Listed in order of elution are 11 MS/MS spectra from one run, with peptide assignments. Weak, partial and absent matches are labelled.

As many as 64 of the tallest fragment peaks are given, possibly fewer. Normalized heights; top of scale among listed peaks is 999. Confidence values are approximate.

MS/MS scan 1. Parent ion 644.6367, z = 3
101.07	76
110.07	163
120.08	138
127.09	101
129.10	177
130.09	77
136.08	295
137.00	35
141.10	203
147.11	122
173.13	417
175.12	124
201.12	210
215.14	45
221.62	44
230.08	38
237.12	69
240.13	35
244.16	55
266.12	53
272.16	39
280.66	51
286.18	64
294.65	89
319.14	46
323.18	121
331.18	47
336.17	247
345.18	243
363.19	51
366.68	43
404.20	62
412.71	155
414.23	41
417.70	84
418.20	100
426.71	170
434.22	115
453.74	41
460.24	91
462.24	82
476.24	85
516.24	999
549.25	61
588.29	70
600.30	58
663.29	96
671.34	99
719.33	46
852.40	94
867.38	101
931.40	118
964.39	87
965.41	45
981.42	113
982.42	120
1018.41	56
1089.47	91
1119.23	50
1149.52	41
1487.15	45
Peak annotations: 147.11 (y(1)) | 363.19 (y(3)) | 434.22 (y(4)) | 549.25 (y(5)) | 663.29 (y(6)) | 867.38 (y(8)) | 981.42 (y(9)) | 323.18 (b(2)) | 460.24 (b(3)) | 588.29 (b(4)) | 294.65 (b(4) 2+) | 345.18 (b(5) 2+) | 852.40 (b(6)) | 426.71 (b(6) 2+) | 476.24 (b(7) 2+) | 129.10 (y(1)-H2O) | 130.09 (y(1)-NH3) | 266.12 (y(5)-H2O 2+) | 964.39 (y(9)-NH3) | 221.62 (b(3)-H2O 2+) | 671.34 (b(5)-H2O) | 336.17 (b(5)-H2O 2+) | 417.70 (b(6)-H2O 2+) | 418.20 (b(6)-NH3 2+) | 230.08 (ND internal) | 319.14 (NGF internal) | 101.07 (imm Q) | 110.07 (imm H) | 120.08 (imm F) | 136.08 (imm Y) | 982.42 (y(9) iso1)
Likeliest peptide: K[Carbamidomethyl]HHQTYVNGFNDASEK (weak, 40%) / KH[Carbamidomethyl]HQTYVNGFNDASEK (very weak, 30%)

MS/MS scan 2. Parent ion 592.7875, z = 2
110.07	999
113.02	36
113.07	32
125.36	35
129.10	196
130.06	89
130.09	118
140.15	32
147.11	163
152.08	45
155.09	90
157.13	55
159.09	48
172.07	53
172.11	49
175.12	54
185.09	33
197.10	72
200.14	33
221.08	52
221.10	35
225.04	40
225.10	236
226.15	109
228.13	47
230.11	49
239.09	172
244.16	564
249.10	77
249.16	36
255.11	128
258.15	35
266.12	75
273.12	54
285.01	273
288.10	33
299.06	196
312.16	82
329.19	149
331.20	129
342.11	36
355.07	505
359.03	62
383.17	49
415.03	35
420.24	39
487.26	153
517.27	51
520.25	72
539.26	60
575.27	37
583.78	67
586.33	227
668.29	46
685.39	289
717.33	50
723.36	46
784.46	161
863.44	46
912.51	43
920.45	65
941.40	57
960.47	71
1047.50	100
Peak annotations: 147.11 (y(1)) | 244.16 (y(2)) | 331.20 (y(3)) | 517.27 (y(4)) | 960.47 (y(8)) | 1047.50 (y(9)) | 225.10 (b(2)) | 668.29 (b(6)) | 941.40 (b(8)) | 129.10 (y(1)-H2O) | 130.09 (y(1)-NH3) | 226.15 (y(2)-H2O) | 197.10 (a(2)) | 583.78 (p-H2O 2+) | 110.07 (imm H) | 159.09 (imm W)
Likeliest peptide: HSTNLN[Deamidated]WSPK (weak, 60%) / HSTN[Deamidated]LNWSPK (very weak, 35%)
Protein: Eukaryotic translation initiation factor 3 subunit B (PRT1, A0AAV5QE10)

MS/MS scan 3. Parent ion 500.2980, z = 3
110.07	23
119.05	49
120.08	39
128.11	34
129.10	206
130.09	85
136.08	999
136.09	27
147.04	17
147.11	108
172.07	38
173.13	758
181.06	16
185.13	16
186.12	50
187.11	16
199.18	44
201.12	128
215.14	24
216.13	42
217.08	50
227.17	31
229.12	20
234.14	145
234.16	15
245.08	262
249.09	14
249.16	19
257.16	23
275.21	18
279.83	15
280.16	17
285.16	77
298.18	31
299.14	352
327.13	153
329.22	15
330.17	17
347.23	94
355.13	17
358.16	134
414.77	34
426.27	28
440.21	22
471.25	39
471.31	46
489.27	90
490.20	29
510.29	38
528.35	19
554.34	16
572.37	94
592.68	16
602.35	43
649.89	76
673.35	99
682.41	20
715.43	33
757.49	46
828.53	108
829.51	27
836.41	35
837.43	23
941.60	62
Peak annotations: 147.11 (y(1)) | 275.21 (y(2)) | 528.35 (y(5)) | 757.49 (y(7)) | 828.53 (y(8)) | 414.77 (y(8) 2+) | 941.60 (y(9)) | 471.31 (y(9) 2+) | 649.89 (y(12) 2+) | 201.12 (b(2)) | 129.10 (y(1)-H2O) | 130.09 (y(1)-NH3) | 173.13 (a(2)) | 358.16 (LDE internal) | 471.25 (LDEI internal)
Likeliest peptide: SLDEIIASK[Methyl]PGVKK (strong, 85%)
Precursor mass error: -3.0 ppm; Protein: RNA-binding protein (DASC09_031250, A0AAV5QLG8)

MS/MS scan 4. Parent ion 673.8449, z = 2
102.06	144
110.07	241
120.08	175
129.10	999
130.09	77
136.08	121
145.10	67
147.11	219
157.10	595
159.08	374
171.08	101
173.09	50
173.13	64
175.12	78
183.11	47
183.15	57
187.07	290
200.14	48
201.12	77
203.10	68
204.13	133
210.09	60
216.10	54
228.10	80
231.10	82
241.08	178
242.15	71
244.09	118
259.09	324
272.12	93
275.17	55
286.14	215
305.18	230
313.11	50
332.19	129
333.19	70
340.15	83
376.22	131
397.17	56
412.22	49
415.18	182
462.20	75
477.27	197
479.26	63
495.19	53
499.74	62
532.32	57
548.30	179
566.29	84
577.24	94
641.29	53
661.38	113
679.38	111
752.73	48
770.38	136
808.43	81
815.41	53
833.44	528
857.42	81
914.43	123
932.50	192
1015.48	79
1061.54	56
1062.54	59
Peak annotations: 147.11 (y(1)) | 204.13 (y(2)) | 305.18 (y(3)) | 376.22 (y(4)) | 477.27 (y(5)) | 548.30 (y(6)) | 661.38 (y(7)) | 833.44 (y(9)) | 932.50 (y(10)) | 1061.54 (y(11)) | 157.10 (b(2)) | 286.14 (b(3)) | 415.18 (b(4)) | 130.09 (y(1)-NH3) | 397.17 (b(4)-H2O) | 129.10 (a(2)) | 145.10 (AT-CO internal) | 159.08 (TG internal) | 173.09 (AT internal) | 231.10 (EE-CO internal) | 241.08 (EE-H2O internal) | 259.09 (EE internal) | 272.12 (VGD internal) | 102.06 (imm E) | 1062.54 (y(11) iso1)
Likeliest peptide: GVEEVGDLATATGK (very strong, 99%)
Precursor mass error: +2.0 ppm; Protein: serine--tRNA ligase (DASC09_045240, A0AAV5QRX1)

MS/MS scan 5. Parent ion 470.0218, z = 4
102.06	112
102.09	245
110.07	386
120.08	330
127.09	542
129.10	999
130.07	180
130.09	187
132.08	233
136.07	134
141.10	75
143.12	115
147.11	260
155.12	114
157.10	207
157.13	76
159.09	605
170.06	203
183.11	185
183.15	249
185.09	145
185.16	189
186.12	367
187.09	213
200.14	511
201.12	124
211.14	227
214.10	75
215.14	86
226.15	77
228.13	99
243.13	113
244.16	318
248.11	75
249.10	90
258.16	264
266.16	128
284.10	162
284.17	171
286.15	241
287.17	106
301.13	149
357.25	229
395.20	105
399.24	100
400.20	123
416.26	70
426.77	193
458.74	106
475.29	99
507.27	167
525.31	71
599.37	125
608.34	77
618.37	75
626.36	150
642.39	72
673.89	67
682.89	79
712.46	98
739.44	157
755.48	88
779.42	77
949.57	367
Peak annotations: 147.11 (y(1)) | 284.17 (y(2)) | 525.31 (y(4)) | 626.36 (y(5)) | 739.44 (y(6)) | 426.77 (y(7) 2+) | 949.57 (y(8)) | 475.29 (y(8) 2+) | 618.37 (y(11) 2+) | 682.89 (y(12) 2+) | 286.15 (b(2)) | 400.20 (b(3)) | 129.10 (y(1)-H2O) | 130.09 (y(1)-NH3) | 266.16 (y(2)-H2O) | 395.20 (y(3)-NH3) | 673.89 (y(12)-H2O 2+) | 258.16 (a(2)) | 287.17 (TGK internal) | 110.07 (imm H) | 159.09 (imm W)
Likeliest peptide: VWNIQ[Deamidated]TGKPILTLQHK (moderate, 70%) / VWNIQTGKPILTLQHK via the M+1 peak (very weak, 15%)
Protein: Coronin (DASC09_038360, A0AAV5QPL8)

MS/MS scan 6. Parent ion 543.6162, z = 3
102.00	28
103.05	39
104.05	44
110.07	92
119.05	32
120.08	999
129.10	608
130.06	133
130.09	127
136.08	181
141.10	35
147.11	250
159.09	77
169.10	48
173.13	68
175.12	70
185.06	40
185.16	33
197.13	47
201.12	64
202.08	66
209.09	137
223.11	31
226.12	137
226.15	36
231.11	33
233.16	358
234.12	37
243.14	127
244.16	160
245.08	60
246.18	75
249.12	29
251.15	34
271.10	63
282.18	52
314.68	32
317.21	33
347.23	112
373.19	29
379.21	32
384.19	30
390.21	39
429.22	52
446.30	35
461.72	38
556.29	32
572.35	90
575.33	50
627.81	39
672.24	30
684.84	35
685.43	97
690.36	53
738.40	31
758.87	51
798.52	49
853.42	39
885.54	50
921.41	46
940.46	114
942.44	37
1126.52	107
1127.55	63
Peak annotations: none made
Likeliest peptide: no reliable match

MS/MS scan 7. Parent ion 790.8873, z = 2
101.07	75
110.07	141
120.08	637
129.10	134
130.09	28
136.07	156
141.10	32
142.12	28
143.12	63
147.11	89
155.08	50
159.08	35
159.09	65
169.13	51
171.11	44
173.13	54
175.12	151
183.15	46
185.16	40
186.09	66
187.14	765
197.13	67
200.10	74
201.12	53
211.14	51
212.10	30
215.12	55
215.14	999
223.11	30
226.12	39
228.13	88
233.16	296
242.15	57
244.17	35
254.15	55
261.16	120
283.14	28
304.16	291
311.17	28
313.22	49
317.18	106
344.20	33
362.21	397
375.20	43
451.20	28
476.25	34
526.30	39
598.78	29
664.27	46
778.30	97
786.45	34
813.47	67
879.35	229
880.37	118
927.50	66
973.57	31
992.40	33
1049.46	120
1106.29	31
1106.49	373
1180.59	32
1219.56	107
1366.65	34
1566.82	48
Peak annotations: 175.12 (y(1)) | 304.16 (y(2)) | 664.27 (y(5)) | 778.30 (y(6)) | 879.35 (y(7)) | 1049.46 (y(9)) | 1106.49 (y(10)) | 1219.56 (y(11)) | 1366.65 (y(12)) | 215.14 (b(2)) | 362.21 (b(3)) | 197.13 (b(2)-H2O) | 344.20 (b(3)-H2O) | 187.14 (a(2)) | 143.12 (IG-CO internal) | 171.11 (IG internal) | 228.13 (IGG internal) | 233.16 (IF-CO internal) | 261.16 (IF internal) | 375.20 (FIGG internal) | 120.08 (imm F)
Likeliest peptide: TIFIGGITNGM[Carbamidomethyl]DER (weak, 45%) / TIFIGGITNGMD[Carbamidomethyl]ER (very weak, 25%)

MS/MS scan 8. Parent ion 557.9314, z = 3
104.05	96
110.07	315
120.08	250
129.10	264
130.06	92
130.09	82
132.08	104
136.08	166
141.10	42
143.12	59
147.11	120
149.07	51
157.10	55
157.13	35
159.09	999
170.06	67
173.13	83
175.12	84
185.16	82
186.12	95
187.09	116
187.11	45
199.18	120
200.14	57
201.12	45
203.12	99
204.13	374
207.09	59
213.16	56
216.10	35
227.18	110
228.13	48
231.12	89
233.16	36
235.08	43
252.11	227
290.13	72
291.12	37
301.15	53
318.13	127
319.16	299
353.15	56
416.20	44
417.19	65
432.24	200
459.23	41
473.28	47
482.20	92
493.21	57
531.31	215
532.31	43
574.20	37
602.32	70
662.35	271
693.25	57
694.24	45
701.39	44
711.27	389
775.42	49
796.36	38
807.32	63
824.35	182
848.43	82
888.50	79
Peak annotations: 147.11 (y(1)) | 204.13 (y(2)) | 319.16 (y(3)) | 432.24 (y(4)) | 531.31 (y(5)) | 662.35 (y(6)) | 848.43 (y(7)) | 252.11 (b(2)) | 353.15 (b(3)) | 711.27 (b(6)) | 824.35 (b(7)) | 129.10 (y(1)-H2O) | 130.09 (y(1)-NH3) | 186.12 (y(2)-H2O) | 187.11 (y(2)-NH3) | 301.15 (y(3)-H2O) | 416.20 (y(7)-NH3 2+) | 235.08 (b(2)-NH3) | 693.25 (b(6)-H2O) | 694.24 (b(6)-NH3) | 807.32 (b(7)-NH3) | 796.36 (a(7)) | 185.16 (VI-CO internal) | 203.12 (MV-CO internal) | 213.16 (VI internal) | 216.10 (NT internal) | 231.12 (MV internal) | 290.13 (WM-CO internal) | 318.13 (WM internal) | 417.19 (WMV internal) | 459.23 (MVID internal) | 104.05 (imm M) | 110.07 (imm H) | 159.09 (imm W)
Likeliest peptide: HNTAD[Carbamidomethyl]DLWMVIDGK (very weak, 35%) / HNTADD[Carbamidomethyl]LWMVIDGK (very weak, 35%)

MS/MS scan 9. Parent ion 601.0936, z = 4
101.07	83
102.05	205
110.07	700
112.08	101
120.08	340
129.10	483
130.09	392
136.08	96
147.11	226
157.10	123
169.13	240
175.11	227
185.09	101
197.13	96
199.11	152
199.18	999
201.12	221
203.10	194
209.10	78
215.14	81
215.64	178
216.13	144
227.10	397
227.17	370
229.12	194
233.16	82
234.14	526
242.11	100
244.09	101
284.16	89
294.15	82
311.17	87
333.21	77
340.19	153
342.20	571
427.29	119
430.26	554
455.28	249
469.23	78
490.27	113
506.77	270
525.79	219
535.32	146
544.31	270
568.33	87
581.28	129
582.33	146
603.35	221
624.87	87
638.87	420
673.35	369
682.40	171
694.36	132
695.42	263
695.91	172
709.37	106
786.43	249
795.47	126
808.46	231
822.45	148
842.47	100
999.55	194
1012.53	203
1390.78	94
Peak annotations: none made
Likeliest peptide: unknown

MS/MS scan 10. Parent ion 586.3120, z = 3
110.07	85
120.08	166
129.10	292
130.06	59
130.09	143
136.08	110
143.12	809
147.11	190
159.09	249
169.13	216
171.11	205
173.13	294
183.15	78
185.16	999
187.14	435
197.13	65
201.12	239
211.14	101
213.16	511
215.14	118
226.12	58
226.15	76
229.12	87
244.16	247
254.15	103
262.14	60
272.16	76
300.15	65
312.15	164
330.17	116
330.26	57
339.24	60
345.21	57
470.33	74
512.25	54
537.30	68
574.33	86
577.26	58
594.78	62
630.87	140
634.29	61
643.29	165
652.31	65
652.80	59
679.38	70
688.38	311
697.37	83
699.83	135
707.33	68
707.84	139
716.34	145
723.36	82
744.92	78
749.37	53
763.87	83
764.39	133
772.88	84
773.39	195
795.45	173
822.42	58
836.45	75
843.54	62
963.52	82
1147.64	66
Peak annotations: 147.11 (y(1)) | 262.14 (y(2)) | 537.30 (y(4)) | 723.36 (y(6)) | 836.45 (y(7)) | 716.34 (y(12) 2+) | 772.88 (y(13) 2+) | 213.16 (b(2)) | 129.10 (y(1)-H2O) | 130.09 (y(1)-NH3) | 707.33 (y(12)-H2O 2+) | 763.87 (y(13)-H2O 2+) | 185.16 (a(2)) | 300.15 (IAD internal) | 120.08 (imm F)
Likeliest peptide: IVLPVDFVIADKFDK, carrying a calcium ion in place of two protons (+37.947 Da) at an undetermined site (strong, 90%)
Protein: Phosphoglycerate kinase (DASC09_031200, A0AAV5QN90)

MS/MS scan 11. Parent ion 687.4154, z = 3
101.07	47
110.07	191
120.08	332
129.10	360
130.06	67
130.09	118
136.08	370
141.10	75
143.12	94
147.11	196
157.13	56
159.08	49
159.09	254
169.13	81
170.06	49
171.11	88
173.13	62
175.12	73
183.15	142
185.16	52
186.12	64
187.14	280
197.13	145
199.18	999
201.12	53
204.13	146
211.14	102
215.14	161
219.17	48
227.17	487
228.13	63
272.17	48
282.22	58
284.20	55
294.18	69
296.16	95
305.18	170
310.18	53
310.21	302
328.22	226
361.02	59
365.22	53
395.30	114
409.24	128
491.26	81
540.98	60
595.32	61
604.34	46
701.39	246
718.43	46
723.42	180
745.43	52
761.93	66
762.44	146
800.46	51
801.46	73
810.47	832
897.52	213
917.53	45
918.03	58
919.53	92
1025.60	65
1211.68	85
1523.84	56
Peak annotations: none made
Likeliest peptide: unassigned

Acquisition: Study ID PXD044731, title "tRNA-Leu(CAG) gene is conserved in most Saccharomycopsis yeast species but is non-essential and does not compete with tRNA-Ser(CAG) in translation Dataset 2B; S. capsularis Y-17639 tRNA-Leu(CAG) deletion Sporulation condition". The specimen is from Saccharomycopsis capsularis. Recorded for this sample: strain: NRRL Y-17639; genotype: tRNA-Leu(CAG) deletion; material: cells; treatment: sporulation condition; medium: YM agar; time: 24 days at 25 °C. Digested with trypsin. Instrument: Q Exactive (fragmentation by HCD).